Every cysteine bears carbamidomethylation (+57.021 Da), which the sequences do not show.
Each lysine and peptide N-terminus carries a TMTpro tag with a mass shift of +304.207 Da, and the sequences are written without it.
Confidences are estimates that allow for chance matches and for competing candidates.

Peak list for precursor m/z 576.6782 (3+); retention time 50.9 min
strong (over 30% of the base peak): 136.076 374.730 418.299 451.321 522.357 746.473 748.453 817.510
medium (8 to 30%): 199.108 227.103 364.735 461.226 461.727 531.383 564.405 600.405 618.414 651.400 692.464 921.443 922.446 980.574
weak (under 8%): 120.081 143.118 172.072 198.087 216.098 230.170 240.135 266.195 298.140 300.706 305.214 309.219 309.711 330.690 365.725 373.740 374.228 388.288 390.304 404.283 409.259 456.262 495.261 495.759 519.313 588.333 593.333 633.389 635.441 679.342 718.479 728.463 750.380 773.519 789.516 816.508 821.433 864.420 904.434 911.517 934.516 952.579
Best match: IISQAYPEAK
Probability correct: 0.99
Modifications: only the fixed ones
Formula: C67[13C]14H132N14[15N]4O22
Cleavages seen: 9 of 9
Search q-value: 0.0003
Measured neutral mass: 1727.013 Da
Identified fragments: 748.45 -> y4; 817.51 -> b5; 136.08 -> Imm-Y; 451.32 -> y1; 522.36 -> y2; 374.73 -> y4^2; 746.47 -> b4; 418.30 -> b1; 531.38 -> b2; 980.57 -> b6; 651.40 -> y3; 227.10 -> int(PE); 199.11 -> int(PE-28); 600.41 -> b3-18; 618.41 -> b3; 952.58 -> a6; 728.46 -> b4-18; 198.09 -> int(SQ-18); 216.10 -> int(SQ); 305.21 -> whole tag; 789.52 -> a5; 390.30 -> a1; 298.14 -> int(PEA); 365.73 -> y4-18^2; 718.48 -> a4; 911.52 -> y5; 456.26 -> y5^2; 633.39 -> y3-18

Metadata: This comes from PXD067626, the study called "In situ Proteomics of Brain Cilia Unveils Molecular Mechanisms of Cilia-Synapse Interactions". Taxonomy: Mus musculus. Digestion: trypsin. Peptide fragmentation: HCD.